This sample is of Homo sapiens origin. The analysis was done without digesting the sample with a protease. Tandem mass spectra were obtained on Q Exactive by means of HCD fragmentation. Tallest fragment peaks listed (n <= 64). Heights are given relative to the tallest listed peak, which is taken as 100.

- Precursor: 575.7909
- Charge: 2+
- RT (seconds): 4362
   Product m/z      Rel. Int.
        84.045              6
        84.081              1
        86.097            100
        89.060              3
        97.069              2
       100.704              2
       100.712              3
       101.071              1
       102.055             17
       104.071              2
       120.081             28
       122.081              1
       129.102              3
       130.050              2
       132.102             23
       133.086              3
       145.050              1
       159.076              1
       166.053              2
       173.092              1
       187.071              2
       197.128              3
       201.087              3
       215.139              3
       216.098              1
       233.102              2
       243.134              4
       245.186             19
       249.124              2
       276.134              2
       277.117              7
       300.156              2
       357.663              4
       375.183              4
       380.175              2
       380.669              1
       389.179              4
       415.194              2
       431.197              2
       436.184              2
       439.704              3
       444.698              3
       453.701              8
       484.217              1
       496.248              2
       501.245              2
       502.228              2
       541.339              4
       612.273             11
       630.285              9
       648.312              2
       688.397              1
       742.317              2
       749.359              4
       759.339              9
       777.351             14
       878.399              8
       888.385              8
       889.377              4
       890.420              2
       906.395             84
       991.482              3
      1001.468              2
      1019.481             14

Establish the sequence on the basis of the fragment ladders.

The uncharged mass of the precursor at m/z 575.7909 (2+) is 1149.567 Da.

Start at 1.007 (a proton) and follow the b series from the N-terminus:
b 415.194: +414.187 = a gap, left open
b 502.228: +87.034 = S
b 630.285: +128.057 = Q
b 777.351: +147.066 = F
b 906.395: +129.044 = E
b 1019.481: +113.086 = L/I
Delta mass, final b ion to full peptide (MH+ minus water): 113.08 = L/I

So far the sequence reads <gap 414.187>SQFELL, with masses in place of the unread parts. Any L could be I.

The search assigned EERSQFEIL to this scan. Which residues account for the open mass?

414.187 Da is EER, whose residues add up to 414.186.
The peptide's calculated mass is 1149.567 Da.

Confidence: confident, 99%
Ion assignments: 84.045 [imm(E-H2O)], 86.097 [imm(L/I)], 101.071 [imm(Q)], 102.055 [a1+], 120.081 [imm(F)], 132.102 [y1+], 215.139 [internal EI-CO], 216.098 [internal SQ], 243.134 [internal EI], 245.186 [y2+], 249.124 [internal FE-CO], 276.134 [internal QF], 277.117 [internal FE], 380.175 [b6-H2O++], 380.669 [b6-NH3++], 389.179 [b6++], 415.194 [b3+], 444.698 [b7-H2O++], 453.701 [b7++], 484.217 [b4-H2O+], 501.245 [internal ERSQ], 502.228 [b4+], 612.273 [b5-H2O+], 630.285 [b5+], 749.359 [a6+], 759.339 [b6-H2O+], 777.351 [b6+], 878.399 [a7+], 888.385 [b7-H2O+], 889.377 [b7-NH3+], 906.395 [b7+], 991.482 [a8+], 1001.468 [b8-H2O+], 1019.481 [b8+]